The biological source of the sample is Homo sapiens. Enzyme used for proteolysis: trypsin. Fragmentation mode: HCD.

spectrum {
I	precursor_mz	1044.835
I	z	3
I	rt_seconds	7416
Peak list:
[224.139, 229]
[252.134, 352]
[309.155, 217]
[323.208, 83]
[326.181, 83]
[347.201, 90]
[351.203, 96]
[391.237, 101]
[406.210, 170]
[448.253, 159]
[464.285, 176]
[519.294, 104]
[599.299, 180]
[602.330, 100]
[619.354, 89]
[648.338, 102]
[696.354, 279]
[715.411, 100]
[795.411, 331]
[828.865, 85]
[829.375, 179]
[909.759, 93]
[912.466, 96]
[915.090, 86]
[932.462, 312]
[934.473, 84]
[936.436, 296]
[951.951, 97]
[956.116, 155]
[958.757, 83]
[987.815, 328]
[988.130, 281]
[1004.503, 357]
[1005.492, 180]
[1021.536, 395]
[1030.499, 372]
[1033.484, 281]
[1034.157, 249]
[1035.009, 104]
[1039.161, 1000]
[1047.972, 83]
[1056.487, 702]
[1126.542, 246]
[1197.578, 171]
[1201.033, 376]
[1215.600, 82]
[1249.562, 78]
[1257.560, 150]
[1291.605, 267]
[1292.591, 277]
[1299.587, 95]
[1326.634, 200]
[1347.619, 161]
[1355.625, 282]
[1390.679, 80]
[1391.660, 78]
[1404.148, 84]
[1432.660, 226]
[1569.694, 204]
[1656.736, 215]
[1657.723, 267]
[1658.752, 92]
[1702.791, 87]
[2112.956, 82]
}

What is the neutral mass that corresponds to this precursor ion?
3131.483 Da [(m/z − 1.00728) × 3].

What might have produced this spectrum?
[Carbamyl]-KPGPPVLSSDPNMLSNEEAGHHFEQMLK
Match confidence: near certain

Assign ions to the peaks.
m/z 252.134: b2-NH3
m/z 309.155: b3-NH3
m/z 326.181: b3
m/z 351.203: int GPPV
m/z 391.237: y3
m/z 406.210: b4-NH3
m/z 448.253: int PGPPV
m/z 519.294: y4
m/z 599.299: y10 2+
m/z 602.330: b6-NH3
m/z 619.354: b6
m/z 648.338: y5
m/z 715.411: b7-NH3
m/z 795.411: y6
m/z 828.865: y14 2+
m/z 932.462: y7
m/z 936.436: y25 3+
m/z 1004.503: b10-NH3
m/z 1021.536: b10
m/z 1039.161: precursor-NH3 3+
m/z 1047.972: y18-NH3 2+
m/z 1056.487: y18 2+
m/z 1126.542: y9
m/z 1197.578: y10
m/z 1201.033: y21 2+
m/z 1215.600: b12-NH3
m/z 1257.560: y22 2+
m/z 1326.634: y11
m/z 1355.625: y24 2+
m/z 1404.148: y25 2+
m/z 1432.660: y26 2+
m/z 1569.694: y13
m/z 1656.736: y14